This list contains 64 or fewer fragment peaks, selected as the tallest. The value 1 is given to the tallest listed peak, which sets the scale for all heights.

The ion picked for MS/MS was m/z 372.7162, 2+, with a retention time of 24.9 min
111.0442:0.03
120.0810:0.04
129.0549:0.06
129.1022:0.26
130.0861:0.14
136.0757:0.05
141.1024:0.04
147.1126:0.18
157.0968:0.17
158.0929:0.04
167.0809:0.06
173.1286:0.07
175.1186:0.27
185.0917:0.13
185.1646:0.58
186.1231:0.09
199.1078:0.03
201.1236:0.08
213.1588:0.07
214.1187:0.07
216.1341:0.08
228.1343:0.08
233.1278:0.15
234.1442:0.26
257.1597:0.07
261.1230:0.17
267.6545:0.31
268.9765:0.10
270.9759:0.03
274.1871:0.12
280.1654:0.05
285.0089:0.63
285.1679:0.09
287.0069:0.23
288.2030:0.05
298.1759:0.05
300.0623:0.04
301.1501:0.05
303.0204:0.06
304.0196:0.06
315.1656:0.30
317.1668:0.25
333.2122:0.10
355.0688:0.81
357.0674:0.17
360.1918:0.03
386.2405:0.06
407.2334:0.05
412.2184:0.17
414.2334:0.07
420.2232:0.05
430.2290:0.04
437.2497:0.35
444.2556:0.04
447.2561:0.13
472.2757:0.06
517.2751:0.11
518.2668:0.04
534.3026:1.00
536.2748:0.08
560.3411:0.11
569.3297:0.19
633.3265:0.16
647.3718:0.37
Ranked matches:
  PSINVSK | 0.99
PTMs: none | Mass error: +0.1 ppm | Intensity explained: 27% | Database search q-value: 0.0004 | Measured neutral mass: 743.418 Da | Order not fixed by the main ion series: none
Interpreted peaks:
147.11 → y1
234.14 → y2
333.21 → y3
447.26 → y4
560.34 → y5
647.37 → y6
185.09 → b2
298.18 → b3
412.22 → b4
129.10 → y1-H2O
130.09 → y1-NH3
216.13 → y2-H2O
430.23 → y4-NH3
167.08 → b2-H2O
280.17 → b3-H2O
157.10 → a2
301.15 → internal NVS
315.17 → internal SIN
414.23 → internal SINV

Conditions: The proteins were cleaved with trypsin. The fragmentation method was HCD, and the measurements were made on Q Exactive.